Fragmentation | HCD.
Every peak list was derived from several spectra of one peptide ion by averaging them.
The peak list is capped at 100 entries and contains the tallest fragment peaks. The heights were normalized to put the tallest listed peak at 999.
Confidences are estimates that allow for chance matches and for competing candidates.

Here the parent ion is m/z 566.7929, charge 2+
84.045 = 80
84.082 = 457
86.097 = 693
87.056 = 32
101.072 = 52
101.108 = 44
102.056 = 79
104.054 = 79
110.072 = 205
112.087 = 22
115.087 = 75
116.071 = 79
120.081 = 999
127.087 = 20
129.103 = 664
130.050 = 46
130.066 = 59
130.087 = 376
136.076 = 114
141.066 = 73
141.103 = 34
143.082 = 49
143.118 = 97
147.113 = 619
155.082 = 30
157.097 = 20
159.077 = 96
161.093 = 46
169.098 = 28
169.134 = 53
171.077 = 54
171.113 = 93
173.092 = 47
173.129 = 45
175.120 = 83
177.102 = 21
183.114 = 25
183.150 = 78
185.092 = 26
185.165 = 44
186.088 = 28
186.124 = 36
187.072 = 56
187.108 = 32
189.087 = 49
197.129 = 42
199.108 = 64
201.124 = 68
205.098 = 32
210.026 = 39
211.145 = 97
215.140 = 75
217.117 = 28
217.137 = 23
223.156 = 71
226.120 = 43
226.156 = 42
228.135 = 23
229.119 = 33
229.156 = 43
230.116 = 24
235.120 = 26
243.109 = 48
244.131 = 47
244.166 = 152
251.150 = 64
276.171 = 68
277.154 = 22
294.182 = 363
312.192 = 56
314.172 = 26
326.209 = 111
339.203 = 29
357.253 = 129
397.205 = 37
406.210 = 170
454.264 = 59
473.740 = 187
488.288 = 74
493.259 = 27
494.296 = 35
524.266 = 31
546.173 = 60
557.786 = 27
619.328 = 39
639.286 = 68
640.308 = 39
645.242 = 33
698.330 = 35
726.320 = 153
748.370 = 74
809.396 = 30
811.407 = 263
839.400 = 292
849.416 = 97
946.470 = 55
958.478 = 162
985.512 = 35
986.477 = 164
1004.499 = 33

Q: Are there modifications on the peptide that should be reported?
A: Modifications to report: none.

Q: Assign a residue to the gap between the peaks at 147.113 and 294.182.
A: Observed difference: 147.069. Matching residue: phenylalanine (F). Residue mass: 147.068.

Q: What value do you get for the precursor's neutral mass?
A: Mass (neutral) 1131.571 Da, computed as (m/z − 1.00728) × 2.

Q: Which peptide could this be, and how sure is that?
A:
- FGYRDSIFK - almost certain

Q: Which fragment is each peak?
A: 84.082 K-17 immonium; 86.097 L/I immonium; 101.108 K immonium; 112.087 R-17 immonium; 120.081 F immonium; 129.103 y1-18; 130.087 y1-17; 136.076 Y immonium; 147.113 y1; 173.129 SI-28 internal; 177.102 a2; 183.114 SI-18 internal; 201.124 SI internal; 205.098 b2; 276.171 y2-18; 277.154 y2-17; 294.182 y2; 493.259 y8^2; 494.296 y4; 524.266 b4; 557.786 p-18^2; 639.286 b5; 698.330 a6; 726.320 b6; 811.407 a7; 839.400 b7; 958.478 a8; 985.512 y8; 986.477 b8

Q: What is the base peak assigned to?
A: m/z 120.081, ion F immonium, the immonium ion of phenylalanine.

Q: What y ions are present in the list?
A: y1, y2, y4 and y8.

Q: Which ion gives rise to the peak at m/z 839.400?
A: m/z 839.400 is b7: the first 7 residues (FGYRDSI), charge 1+.